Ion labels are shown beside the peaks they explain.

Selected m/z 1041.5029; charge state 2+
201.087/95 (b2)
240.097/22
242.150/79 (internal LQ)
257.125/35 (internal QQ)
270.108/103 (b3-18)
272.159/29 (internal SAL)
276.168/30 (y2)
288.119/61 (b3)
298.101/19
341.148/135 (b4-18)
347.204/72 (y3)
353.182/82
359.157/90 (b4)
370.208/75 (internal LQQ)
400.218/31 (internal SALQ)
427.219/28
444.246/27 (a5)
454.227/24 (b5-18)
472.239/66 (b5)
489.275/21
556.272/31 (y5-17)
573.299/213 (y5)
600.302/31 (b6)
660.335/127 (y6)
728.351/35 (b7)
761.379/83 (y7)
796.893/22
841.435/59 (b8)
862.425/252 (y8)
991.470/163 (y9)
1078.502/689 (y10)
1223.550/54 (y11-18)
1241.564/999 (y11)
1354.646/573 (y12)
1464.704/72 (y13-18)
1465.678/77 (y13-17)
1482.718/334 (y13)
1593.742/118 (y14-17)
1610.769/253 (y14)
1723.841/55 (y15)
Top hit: AESALQQLYSETTSPEATR [0.99]
Mods: none
Source protein: Mesoderm induction early response protein 1 (LOC113497280, A0A7E5VWS5)
Species: Trichoplusia ni
Precursor neutral mass: 2080.991 Da
Order not fixed by the main ion series: A1-E2, P15-E16, T18-R19

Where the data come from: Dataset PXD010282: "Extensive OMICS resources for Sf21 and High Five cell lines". Species listed for the study: Spodoptera frugiperda and Trichoplusia ni. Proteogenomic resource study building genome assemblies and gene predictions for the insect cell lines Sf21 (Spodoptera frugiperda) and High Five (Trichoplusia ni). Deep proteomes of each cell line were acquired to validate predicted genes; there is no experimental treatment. The sample: strain: High Five; material: cells; extract: tryptic peptides, high pH reversed-phase prefractionated; method: MaxQuant Andromeda peak list, HCD FTMS. The proteins underwent trypsin digestion. These are deconvoluted peaks, so an ion of higher charge, the precursor included, can appear at its 1+ m/z.